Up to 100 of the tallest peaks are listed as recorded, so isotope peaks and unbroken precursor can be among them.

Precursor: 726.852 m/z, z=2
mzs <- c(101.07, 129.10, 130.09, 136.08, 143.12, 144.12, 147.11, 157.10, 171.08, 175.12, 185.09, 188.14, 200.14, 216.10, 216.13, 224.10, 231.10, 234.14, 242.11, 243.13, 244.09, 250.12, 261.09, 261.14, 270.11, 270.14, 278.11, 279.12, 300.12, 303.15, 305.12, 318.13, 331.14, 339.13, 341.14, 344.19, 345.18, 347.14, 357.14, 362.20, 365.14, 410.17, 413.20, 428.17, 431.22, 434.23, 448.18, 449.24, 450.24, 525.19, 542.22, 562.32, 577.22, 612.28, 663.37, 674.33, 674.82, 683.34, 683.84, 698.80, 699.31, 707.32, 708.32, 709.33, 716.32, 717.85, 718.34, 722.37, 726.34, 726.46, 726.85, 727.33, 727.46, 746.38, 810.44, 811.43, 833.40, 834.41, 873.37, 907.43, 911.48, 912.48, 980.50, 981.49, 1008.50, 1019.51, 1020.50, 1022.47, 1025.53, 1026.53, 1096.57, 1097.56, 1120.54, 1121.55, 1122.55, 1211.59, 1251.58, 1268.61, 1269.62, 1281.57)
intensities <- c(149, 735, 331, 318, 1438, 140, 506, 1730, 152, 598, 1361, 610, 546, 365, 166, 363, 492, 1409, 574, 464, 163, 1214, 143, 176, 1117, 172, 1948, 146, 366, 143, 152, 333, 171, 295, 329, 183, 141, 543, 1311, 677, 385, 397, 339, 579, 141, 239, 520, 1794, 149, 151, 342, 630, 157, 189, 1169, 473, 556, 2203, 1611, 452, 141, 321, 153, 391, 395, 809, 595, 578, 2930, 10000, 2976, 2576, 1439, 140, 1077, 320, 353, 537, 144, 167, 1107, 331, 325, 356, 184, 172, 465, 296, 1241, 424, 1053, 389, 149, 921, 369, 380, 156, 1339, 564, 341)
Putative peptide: SPGDANTFTLSQSK, probability 0.99
PTMs: none; Backbone bonds with an ion: 13 of 13; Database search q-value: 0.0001; Source protein: Aminopeptidase (PSYICH_LOCUS6241, A0A9P0CUU5); Species: Psylliodes chrysocephalus; Measured neutral mass: 1451.689 Da; Residues the ladder does not order: none
Fragment assignments: y1 +K = 147.11; y2 +S = 234.14; y3 +Q = 362.20; y4 +S = 449.24; y5 +L = 562.32; y6 +T = 663.37; y7 +F = 810.44; y8 +T = 911.48; y9 +N = 1025.53; y10 +A = 1096.57; y11 +D = 1211.59; y12 +G = 1268.61; y13²⁺ +P = 683.34; b2 +SP = 185.09; b3 +G = 242.11; b4 +D = 357.14; b5 +A = 428.17; b6 +N = 542.22; y1-H2O = 129.10; y1-NH3 = 130.09; y2-H2O = 216.13; y3-H2O = 344.19; y3-NH3 = 345.18; y4-H2O = 431.22; y9-NH3 = 1008.50; y12-NH3 = 1251.58; y13-H2O²⁺ = 674.33; y13-NH3²⁺ = 674.82; b3-H2O = 224.10; b4-H2O = 339.13; b5-H2O = 410.17; b6-NH3 = 525.19; b9-H2O = 873.37; a2 = 157.10; precursor-H2O²⁺ = 717.85; precursor²⁺ = 726.85; int NT = 216.10; int GDA = 244.09; int PGD = 270.11; int PGDA = 341.14; imm. Q = 101.07; y4 isotope = 450.24; y13²⁺ isotope = 683.84; precursor-H2O²⁺ isotope = 718.34; y7 isotope = 811.43; y9 isotope = 1026.53; y12 isotope = 1269.62

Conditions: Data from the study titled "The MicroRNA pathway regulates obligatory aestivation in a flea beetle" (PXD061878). Sample: Psylliodes chrysocephalus. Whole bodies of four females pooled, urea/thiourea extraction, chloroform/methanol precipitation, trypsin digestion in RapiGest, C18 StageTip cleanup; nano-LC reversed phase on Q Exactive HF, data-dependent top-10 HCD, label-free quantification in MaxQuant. Recorded for this sample: material: whole body, adult females (pool of 4). Proteolytic enzyme: trypsin. Peptides were fragmented with HCD.